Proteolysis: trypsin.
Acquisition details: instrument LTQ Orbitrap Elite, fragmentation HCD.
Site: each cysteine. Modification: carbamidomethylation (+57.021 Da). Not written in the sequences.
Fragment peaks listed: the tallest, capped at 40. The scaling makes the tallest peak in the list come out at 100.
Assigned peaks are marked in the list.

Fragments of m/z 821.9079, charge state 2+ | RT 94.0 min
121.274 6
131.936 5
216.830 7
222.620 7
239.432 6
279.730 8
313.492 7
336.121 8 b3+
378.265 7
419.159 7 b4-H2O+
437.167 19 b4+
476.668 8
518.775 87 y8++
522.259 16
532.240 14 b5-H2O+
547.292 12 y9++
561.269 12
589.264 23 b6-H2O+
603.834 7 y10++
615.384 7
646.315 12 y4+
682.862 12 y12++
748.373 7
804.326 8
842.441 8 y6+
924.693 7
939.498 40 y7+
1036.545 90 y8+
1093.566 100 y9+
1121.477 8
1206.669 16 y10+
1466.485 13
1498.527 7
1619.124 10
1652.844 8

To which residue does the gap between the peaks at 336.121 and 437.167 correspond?
The observed gap, 101.046, agrees with the residue mass of threonine (T), 101.048.

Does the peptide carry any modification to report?
Yes, report succinylation on K13.

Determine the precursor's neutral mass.
From (m/z − 1.00728) × 2 we get 1641.801 Da.

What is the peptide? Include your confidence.
YDGTLGPPPVENK[+100.0160]R - 99%

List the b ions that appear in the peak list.
b3 and b4.

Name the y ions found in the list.
y4, y6, y7, y8, y9, y10 and y12.